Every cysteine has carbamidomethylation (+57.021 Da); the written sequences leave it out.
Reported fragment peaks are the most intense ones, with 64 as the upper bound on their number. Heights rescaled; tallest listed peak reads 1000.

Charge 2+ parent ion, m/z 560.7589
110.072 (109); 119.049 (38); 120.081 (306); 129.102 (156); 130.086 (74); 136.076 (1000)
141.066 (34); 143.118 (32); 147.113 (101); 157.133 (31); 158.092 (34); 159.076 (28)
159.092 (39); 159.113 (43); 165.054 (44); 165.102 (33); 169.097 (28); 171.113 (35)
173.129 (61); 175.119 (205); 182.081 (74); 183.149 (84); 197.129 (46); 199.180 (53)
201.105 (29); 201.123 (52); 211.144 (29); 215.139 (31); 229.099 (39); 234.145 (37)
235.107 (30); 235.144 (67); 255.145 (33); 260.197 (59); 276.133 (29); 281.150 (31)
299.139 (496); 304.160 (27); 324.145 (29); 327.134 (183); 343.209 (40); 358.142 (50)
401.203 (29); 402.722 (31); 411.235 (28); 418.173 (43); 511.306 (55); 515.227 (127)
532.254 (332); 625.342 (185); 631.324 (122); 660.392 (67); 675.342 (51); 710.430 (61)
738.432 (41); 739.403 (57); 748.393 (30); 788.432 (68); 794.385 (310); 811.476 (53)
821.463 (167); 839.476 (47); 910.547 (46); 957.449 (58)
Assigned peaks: imm Y at 136.076; y1-NH3 at 158.092; y1 at 175.119; int. VP at 197.129; int. PM-CO at 201.105; int. PM at 229.099; a2 at 299.139; y2 at 304.160; b2 at 327.134; int. PME at 358.142; y3-NH3 at 418.173; y4-NH3 at 515.227; y4 at 532.254; y5 at 631.324; y6 at 794.385; y7 at 957.449
Suggested sequence: YYYVPMER
P(correct): 99%
Precursor mass error: -2.4 ppm
Explained intensity: 52%
Measured neutral mass: 1119.503 Da
Residues whose order the peaks leave open: P5-M6

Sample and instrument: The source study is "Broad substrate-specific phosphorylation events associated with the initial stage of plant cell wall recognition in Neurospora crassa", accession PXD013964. Sample source (organism): Neurospora crassa. The protein sample was treated with trypsin for digestion. Instrument: Q Exactive.